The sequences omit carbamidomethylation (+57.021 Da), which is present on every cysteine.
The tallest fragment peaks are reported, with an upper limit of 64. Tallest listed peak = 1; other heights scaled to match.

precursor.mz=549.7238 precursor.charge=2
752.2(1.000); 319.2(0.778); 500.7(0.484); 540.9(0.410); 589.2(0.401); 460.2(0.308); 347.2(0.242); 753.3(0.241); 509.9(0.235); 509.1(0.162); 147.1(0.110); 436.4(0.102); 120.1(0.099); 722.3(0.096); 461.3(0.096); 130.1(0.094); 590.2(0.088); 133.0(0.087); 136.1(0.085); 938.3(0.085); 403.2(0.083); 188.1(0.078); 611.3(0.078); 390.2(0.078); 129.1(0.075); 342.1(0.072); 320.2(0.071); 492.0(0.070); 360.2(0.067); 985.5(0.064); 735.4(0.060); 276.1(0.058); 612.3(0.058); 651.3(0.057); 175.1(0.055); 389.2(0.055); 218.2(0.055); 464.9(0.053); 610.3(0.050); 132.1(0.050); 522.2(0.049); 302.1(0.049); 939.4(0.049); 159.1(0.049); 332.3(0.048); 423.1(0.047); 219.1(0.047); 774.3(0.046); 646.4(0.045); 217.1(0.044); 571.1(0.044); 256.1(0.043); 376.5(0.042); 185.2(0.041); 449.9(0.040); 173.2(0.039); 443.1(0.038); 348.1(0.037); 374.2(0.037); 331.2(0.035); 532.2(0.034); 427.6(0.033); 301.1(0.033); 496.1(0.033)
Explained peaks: 175.1 y1, 403.2 y3, 460.2 y4, 589.2 y5, 752.2 y6, 938.3 y7, 347.2 b2, 509.9 b3, 443.1 y4-NH3, 571.1 y5-H2O, 492.0 b3-H2O, 133.0 a1, 319.2 a2, 540.9 precursor-H2O 2+, 136.1 imm(Y), 159.1 imm(W), 461.3 y4 isotope, 590.2 y5 isotope, 753.3 y6 isotope, 939.4 y7 isotope
Call: CWYEGNNR
Certainty: confident, 99%
Not ruled out: none close
Modifications: only the fixed ones
Calculated mass: 1097.4349 Da
Error: -1.7 ppm
Cleavages seen: 6 of 7
Protein match: Single-strand DNA endonuclease ASTE1 (ASTE1, Q2TB18)
Taxon: Homo sapiens

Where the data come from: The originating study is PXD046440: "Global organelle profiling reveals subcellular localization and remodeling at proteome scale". The study's record names Homo sapiens and Human coronavirus OC43. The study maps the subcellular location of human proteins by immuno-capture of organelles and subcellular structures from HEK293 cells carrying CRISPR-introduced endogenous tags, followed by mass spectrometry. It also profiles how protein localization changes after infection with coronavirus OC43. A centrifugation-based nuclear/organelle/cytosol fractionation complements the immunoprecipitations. Enzyme used for proteolysis: trypsin. Setup: Orbitrap Fusion Lumos, HCD. Expect fragment mass errors of up to 0.5 m/z.